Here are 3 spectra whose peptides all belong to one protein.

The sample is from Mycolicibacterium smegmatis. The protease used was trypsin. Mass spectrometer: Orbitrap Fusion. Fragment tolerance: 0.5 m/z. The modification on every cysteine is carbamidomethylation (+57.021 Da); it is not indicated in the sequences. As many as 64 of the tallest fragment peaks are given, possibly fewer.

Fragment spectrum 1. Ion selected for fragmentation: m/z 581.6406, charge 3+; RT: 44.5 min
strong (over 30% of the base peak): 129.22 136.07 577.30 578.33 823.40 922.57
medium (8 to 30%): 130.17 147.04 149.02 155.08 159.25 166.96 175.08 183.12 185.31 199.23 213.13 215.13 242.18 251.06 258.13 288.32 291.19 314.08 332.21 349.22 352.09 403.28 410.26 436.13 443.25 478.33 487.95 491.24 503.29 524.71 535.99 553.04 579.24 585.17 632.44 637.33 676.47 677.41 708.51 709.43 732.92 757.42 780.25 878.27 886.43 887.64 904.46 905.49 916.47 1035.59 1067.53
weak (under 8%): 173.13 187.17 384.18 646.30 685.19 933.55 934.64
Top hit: KIAGYLGSNYVVESSR
Assignment confidence: 99%
Also possible: none found
Assignments: 136.07 -> imm(Y); 175.08 -> y1; 242.18 -> b2; 349.22 -> y3; 478.33 -> y4; 577.30 -> y5; 578.33 -> y5 isotope; 646.30 -> b6; 676.47 -> y6; 677.41 -> y6 isotope; 886.43 -> b9-H2O; 904.46 -> b9; 905.49 -> b9 isotope; 1067.53 -> b10

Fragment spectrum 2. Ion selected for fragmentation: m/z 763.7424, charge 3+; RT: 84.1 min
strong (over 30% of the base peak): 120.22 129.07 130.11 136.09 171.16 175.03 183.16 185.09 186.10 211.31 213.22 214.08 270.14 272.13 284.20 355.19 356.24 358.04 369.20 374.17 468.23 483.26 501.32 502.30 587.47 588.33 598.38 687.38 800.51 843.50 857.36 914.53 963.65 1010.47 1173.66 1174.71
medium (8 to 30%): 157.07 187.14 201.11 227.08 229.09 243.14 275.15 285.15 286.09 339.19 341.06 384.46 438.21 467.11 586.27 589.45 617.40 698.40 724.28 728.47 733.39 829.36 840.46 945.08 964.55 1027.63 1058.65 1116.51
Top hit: LGVNVDQNFEPLYIVSPEKK
Assignment confidence: 99%
Also possible: none found
Assignments: 120.22 -> imm(F); 129.07 -> y1-H2O; 136.09 -> imm(Y); 171.16 -> b2; 270.14 -> b3; 275.15 -> y2; 483.26 -> b5; 501.32 -> y4; 587.47 -> y10++; 588.33 -> y5; 589.45 -> y5 isotope; 598.38 -> b6 or b11-H2O++; 687.38 -> y6; 698.40 -> a7; 800.51 -> y7; 840.46 -> b8; 963.65 -> y8; 964.55 -> y8 isotope; 1010.47 -> y17++; 1058.65 -> y9-H2O; 1116.51 -> b10; 1173.66 -> y10; 1174.71 -> y10 isotope

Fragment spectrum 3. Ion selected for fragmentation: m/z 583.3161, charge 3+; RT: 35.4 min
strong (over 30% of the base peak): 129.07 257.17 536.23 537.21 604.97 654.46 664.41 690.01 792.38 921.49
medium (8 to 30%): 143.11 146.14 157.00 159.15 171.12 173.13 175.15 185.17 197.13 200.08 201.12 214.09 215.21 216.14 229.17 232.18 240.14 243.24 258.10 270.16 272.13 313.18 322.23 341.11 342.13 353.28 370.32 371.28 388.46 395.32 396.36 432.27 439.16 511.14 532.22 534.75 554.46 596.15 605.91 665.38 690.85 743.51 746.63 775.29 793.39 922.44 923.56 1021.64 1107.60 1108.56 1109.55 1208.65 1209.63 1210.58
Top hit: GAQLAVTSVEQKPYTR
Assignment confidence: 99%
Also possible: none found
Assignments: 129.07 -> b2; 175.15 -> y1; 229.17 -> a3; 240.14 -> b3-NH3; 257.17 -> b3; 370.32 -> b4; 439.16 -> y3; 536.23 -> y4; 537.21 -> y4 isotope; 554.46 -> y9++; 604.97 -> y10++; 654.46 -> y11++; 664.41 -> y5; 665.38 -> y5 isotope; 690.01 -> y12++; 746.63 -> y13++; 792.38 -> y6; 793.39 -> y6 isotope; 921.49 -> y7; 922.44 -> y7 isotope; 1107.60 -> y9; 1108.56 -> y9 isotope; 1208.65 -> y10; 1209.63 -> y10 isotope

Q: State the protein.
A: DNA topoisomerase 1 (topA, A0R5D9).

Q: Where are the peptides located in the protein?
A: KIAGYLGSNYVVESSR (28-43), LGVNVDQNFEPLYIVSPEKK (68-87), GAQLAVTSVEQKPYTR (283-298).

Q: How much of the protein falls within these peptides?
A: 52 of 936 amino acid residues (6%).